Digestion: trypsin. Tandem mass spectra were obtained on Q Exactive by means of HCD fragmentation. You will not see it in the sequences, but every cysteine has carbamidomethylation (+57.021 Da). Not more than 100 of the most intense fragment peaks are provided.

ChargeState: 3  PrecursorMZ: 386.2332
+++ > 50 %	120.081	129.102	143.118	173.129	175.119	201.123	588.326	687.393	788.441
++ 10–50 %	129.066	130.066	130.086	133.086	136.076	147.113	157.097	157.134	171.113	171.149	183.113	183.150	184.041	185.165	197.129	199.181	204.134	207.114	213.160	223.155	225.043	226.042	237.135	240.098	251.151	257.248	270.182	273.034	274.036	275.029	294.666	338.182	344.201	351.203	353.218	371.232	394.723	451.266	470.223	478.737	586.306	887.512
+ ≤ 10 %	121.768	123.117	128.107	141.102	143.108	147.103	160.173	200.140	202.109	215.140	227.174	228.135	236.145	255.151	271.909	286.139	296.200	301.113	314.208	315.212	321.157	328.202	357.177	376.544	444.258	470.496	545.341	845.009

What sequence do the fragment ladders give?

Charge 3+ and m/z 386.2332 put the neutral mass of the precursor at 1155.678 Da.

With water plus a proton (19.018) as the starting point, the y ladder from the C-terminus reads:
y1 175.119: +156.101 = R
y2 338.182: +163.063 = Y
y3 451.266: +113.084 = L/I
y4 588.326: +137.060 = H
y5 687.393: +99.067 = V
y6 788.441: +101.048 = T
y7 887.512: +99.071 = V
Mass difference, last y ion to MH+: 269.17 = tentatively L/I + R, order unknown

The b ions, taken from the N-terminus, build up from a proton (1.007):
b? 157.097: +156.090 = tentatively R, or G + V, order unknown
b? 270.182: +113.085 = L/I

Putting the steps together: <156.090>LVTVHLYR. This is not a full sequence. Read L as L or I.

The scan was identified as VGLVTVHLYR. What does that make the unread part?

156.090 Da is VG, whose residues add up to 156.090.
Calculated mass 1155.676 Da; observed 1155.678 Da.

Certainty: secure
Matched peaks: a2 (129.102), imm(Y) (136.076), b2 (157.097), y1 (175.119), b3 (270.182), y4^2 (294.666), int LVT-H2O (296.200), int LVT (314.208), y2-NH3 (321.157), y2 (338.182), y5^2 (344.201), y6^2 (394.723), y7^2 (444.258), y3 (451.266), y4 (588.326), y5 (687.393), y6 (788.441), y7 (887.512)